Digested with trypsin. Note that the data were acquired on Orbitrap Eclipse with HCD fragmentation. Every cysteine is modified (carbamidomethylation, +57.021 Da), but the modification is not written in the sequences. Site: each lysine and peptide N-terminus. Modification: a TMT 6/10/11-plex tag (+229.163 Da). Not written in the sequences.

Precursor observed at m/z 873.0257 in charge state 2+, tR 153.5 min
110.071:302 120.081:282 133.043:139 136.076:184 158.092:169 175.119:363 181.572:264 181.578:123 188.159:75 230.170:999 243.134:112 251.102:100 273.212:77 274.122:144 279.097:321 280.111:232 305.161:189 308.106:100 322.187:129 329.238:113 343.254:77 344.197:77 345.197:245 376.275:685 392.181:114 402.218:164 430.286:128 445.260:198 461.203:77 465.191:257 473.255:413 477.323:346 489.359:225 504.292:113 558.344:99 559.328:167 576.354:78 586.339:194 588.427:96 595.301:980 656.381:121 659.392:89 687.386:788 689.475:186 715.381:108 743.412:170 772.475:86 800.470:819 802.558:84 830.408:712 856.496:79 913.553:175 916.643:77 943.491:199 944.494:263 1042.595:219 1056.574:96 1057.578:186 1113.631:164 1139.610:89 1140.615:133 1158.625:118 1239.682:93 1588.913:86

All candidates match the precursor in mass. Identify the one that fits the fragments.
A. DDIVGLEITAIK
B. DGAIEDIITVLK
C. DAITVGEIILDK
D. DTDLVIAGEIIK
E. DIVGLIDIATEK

Which one? B, DGAIEDIITVLK. A count of matched b and y ions gives 3 for A, 13 for B, 3 for C, 3 for D and 2 for E.

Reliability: 99%
Peak annotations: 376.275 (y1) | 489.359 (y2) | 588.427 (y3) | 689.475 (y4) | 802.558 (y5) | 345.197 (b1) | 402.218 (b2) | 473.255 (b3) | 586.339 (b4) | 715.381 (b5) | 830.408 (b6) | 943.491 (b7) | 1056.574 (b8) | 1139.610 (b9-H2O) | 445.260 (a3) | 558.344 (a4) | 687.386 (a5) | 230.170 (intact tag)